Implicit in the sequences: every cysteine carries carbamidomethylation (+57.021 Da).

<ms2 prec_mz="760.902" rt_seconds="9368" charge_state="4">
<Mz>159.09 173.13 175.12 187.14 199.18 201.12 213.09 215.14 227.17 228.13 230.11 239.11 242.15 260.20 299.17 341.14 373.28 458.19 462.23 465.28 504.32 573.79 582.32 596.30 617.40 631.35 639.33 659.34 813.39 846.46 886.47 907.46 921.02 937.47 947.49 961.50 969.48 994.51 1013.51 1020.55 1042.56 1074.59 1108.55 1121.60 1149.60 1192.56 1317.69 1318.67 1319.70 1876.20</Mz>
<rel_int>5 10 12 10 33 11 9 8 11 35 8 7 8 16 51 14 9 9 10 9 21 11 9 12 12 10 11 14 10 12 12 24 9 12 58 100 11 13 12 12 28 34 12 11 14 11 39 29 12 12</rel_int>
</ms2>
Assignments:
y1	175.12
y5	631.35
y7	907.46
y8	1020.55
y9	1149.60
y11	1317.69
y11 2+	659.34
b2	228.13
b3	299.17
internal PDQ	341.14
internal EEQA	458.19
Ranked matches:
1. VQAVQQFGGNIKPDQLPAELFEEQAKR | 90%
Mods: none | Chemical formula: C135H214N38O42 | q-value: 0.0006
Further peaks fit a co-eluting peptide: IITHPNFNGNTLDNDIMLIK, charge 3, m/z 761.73; its peaks: b2 227.17, y2 260.20, y3 373.28, b4 465.28, y5 617.40, y8 961.50, b9 994.51, y9 1074.59, b10 1108.55

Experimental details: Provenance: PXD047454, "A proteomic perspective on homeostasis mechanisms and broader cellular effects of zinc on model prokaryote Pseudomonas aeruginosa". This one is from Pseudomonas aeruginosa PAO1. Conditions of this sample: material: cells; medium: M9 minimal medium; time: 16 h (mid-log phase). Protease: trypsin. Acquisition was done on Q Exactive.